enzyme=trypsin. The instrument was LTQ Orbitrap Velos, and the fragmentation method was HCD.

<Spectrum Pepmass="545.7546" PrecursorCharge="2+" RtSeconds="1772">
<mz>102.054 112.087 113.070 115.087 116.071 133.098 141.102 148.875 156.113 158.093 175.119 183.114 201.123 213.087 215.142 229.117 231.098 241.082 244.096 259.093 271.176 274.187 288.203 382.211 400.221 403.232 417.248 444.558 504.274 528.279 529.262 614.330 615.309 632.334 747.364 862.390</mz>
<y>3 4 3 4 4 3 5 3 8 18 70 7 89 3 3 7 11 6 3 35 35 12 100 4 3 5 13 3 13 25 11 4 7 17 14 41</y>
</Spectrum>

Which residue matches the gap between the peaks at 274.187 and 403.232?
Peak-to-peak difference 129.045; matches glutamate (E), residue mass 129.043.

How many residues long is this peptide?
Length: 9 residues.

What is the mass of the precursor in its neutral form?
The value is 1089.495 Da, the product of (m/z − 1.00728) and 2.

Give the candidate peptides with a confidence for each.
DLDDQTEVR [99%]

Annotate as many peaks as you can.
{"y(1)": 175.119, "y(2)": 274.187, "y(3)": 403.232, "y(4)": 504.274, "y(5)": 632.334, "y(6)": 747.364, "y(7)": 862.390, "b(2)": 229.117, "y(1)-NH3": 158.093, "y(5)-H2O": 614.330, "y(5)-NH3": 615.309, "a(2)": 201.123, "internal-TE-H2O": 213.087, "internal-TE": 231.098, "immonium E": 102.054, "immonium R-NH3": 112.087}

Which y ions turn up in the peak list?
y1, y2, y3, y4, y5, y6 and y7.

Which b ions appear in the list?
b2.

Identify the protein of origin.
Winged helix-turn-helix transcriptional regulator (JK351_19885, A0A8T5CSR3), residues 81 to 89; the same sequence is also encoded elsewhere (other genes: 2).

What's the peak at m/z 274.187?
m/z 274.187, ion y(2), the last 2 residues (VR), charge 1+.